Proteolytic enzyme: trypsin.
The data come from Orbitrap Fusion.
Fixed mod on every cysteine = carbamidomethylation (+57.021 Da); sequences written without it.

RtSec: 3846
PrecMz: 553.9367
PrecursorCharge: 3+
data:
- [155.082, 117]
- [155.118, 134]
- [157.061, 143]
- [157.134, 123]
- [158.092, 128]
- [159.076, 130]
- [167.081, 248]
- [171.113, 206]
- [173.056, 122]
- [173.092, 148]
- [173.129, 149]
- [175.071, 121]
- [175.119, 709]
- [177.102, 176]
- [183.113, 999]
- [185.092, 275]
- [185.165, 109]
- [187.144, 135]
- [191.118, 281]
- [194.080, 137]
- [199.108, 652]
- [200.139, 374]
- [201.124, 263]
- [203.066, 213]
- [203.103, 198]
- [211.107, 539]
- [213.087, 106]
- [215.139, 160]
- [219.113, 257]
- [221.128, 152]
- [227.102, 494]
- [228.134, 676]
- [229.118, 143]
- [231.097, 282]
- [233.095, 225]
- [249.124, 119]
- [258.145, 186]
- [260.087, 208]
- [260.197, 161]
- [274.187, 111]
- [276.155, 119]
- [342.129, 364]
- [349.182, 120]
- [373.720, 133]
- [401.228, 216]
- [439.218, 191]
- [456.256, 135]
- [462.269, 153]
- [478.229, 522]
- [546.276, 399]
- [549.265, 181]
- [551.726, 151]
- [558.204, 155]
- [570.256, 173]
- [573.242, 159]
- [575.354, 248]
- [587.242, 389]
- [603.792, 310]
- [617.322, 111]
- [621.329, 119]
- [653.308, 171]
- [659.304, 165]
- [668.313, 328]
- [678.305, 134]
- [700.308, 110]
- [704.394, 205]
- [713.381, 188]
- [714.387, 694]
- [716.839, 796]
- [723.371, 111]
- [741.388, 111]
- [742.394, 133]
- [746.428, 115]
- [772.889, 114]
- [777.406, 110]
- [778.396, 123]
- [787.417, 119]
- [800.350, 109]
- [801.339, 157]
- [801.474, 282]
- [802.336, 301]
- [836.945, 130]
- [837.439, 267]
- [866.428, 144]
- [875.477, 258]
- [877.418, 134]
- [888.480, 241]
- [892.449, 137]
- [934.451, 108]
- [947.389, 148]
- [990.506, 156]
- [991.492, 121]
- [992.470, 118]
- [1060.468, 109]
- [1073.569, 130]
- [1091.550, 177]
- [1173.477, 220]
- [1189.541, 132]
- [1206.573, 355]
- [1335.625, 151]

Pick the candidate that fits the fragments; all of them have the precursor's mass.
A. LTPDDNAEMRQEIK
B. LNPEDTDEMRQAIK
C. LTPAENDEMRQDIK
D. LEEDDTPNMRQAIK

Option B: LNPEDTDEMRQAIK.

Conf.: confident, 99%
Annotation:
ion	m/z
a(2)	200.139
b(2)-NH3	211.107
b(2)	228.134
y(2)	260.197
int PED	342.129
y(6) 2+	373.720
y(12) 3+	478.229
y(9) 2+	546.276
int PEDTD	558.204
y(10) 2+	603.792
y(11)-H2O 2+	659.304
y(11) 2+	668.313
y(12) 2+	716.839
y(6)	746.428
y(7)	875.477
y(8)	990.506
y(9)	1091.550
y(10)-NH3	1189.541
y(10)	1206.573
y(11)	1335.625
Apparently also in the isolation window: FASPEISTVR (2+, m/z 553.80): y(1) 175.119, b(2) 219.113, y(2) 274.187, y(4) 462.269, y(5) 575.354, y(6) 704.394, y(8) 888.480